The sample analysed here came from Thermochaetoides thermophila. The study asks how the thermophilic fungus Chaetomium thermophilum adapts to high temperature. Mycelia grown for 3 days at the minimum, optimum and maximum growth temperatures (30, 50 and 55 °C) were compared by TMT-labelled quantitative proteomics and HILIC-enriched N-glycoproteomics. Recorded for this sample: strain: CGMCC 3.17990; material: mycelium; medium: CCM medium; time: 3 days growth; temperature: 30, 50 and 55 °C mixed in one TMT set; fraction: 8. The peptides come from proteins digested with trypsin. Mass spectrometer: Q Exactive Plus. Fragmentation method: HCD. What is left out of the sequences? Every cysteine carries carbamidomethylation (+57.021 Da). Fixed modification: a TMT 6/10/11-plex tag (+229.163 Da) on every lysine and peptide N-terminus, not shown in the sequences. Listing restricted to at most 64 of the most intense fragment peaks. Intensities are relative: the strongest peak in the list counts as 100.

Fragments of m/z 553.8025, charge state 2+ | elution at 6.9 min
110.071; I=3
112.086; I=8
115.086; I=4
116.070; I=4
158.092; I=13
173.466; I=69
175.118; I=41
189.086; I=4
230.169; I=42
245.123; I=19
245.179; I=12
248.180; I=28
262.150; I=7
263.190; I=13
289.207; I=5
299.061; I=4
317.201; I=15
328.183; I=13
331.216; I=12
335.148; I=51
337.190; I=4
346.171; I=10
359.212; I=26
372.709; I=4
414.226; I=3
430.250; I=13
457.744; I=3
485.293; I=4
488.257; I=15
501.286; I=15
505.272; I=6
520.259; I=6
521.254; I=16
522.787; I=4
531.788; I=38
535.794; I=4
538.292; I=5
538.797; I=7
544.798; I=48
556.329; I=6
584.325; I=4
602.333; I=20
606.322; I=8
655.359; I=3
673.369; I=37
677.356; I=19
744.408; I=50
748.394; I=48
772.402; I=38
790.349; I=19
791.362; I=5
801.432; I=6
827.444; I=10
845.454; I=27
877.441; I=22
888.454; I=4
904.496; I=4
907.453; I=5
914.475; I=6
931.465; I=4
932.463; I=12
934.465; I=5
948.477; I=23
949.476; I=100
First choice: EAATAATSR 99%
Molecular formula: C42[13C]4H80N13[15N]O17
Theoretical neutral mass: 1105.5930 Da
Explained intensity: 46%
Backbone bonds with an ion: 8 of 8
Protein: Uncharacterized protein (CTHT_0052820, G0SDS5)
Location: 6277-6285
Taxon: Chaetomium thermophilum
Residues whose order the peaks leave open: none
Interpreted peaks:
- immonium R-17, 112.09
- y1-17, 158.09
- y1, 175.12
- int TS, 189.09
- intact tag, 230.17
- y2-17, 245.12
- y2, 262.15
- a1, 331.22
- y3-17, 346.17
- b1, 359.21
- b2, 430.25
- b3, 501.29
- y5, 505.27
- precursor-18^2, 544.80
- b4-18, 584.33
- b4, 602.33
- y6, 606.32
- b5-18, 655.36
- b5, 673.37
- y7, 677.36
- b6, 744.41
- y8, 748.39
- b7-18, 827.44
- b7, 845.45
- b8-18, 914.48
Probable co-eluting peptide: SPAATDCR, charge 2, m/z 553.78; its peaks: y2 335.15, b3 485.29, b4 556.33, b6 772.40, y7 790.35